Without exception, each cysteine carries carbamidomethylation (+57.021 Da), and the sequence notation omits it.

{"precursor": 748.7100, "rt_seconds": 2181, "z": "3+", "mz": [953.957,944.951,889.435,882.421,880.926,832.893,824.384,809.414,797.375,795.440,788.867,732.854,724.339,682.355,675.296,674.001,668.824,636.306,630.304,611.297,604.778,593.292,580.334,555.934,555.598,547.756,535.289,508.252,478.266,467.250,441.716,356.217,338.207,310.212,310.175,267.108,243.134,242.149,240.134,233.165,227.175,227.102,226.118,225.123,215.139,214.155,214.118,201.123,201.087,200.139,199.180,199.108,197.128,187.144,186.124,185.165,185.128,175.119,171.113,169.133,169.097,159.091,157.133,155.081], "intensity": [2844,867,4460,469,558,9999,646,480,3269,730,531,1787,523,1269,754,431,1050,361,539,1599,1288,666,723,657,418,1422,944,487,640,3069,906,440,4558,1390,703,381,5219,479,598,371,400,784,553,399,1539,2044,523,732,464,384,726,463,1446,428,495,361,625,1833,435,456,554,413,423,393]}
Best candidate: [-17.0265]-QLLEIAEQKNPDRDYAAMR 99%
PTMs: cyclisation to pyroglutamate on the N-terminus
Calculated monoisotopic mass: 2243.1005 Da
Share of listed intensity explained: 75%
Bonds covered: 12 of 18
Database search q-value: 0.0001
Source protein: NAD-dependent glycerol-3-phosphate dehydrogenase domain protein (RIL182_00013, C7GCJ2)
Protein positions: 256-274
Taxon: Roseburia intestinalis
Ion assignments: internal IA-CO at 157.133 | y1 at 175.119 | internal IA at 185.128 | a2 at 197.128 | internal LL-CO at 199.180 | internal AE at 201.087 | internal LE-CO at 215.139 | b2 at 225.123 | internal LL at 227.175 | internal LE at 243.134 | a3 at 310.212 | b3 at 338.207 | internal LLE at 356.217 | y7++ at 441.716 | b4 at 467.250 | y9++ at 547.756 | b5 at 580.334 | y10++ at 604.778 | y5 at 611.297 | y16+++ at 636.306 | y11++ at 668.824 | y17+++ at 674.001 | y12-NH3++ at 724.339 | y12++ at 732.854 | y13-NH3++ at 788.867 | y13++ at 797.375 | y14-NH3++ at 824.384 | y14++ at 832.893 | y15-NH3++ at 880.926 | y7 at 882.421 | y15++ at 889.435 | y16-H2O++ at 944.951 | y16++ at 953.957

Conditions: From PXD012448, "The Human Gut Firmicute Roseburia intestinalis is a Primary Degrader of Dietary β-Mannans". Sample origin: Roseburia intestinalis L1-82. Mid-exponential cultures; bead-beating lysis, TCA precipitation, SDS-PAGE cut into five slices, in-gel tryptic digestion, C18 ZipTip desalting; nanoLC-MS/MS on Q Exactive; MaxQuant label-free quantification. The sample: strain: L1-82; genome: PRJNA30005; medium: YCFA with 0.5% glucose; time: mid-exponential phase. The peptides result from digestion with trypsin. Instrument = Q Exactive; fragmentation = HCD.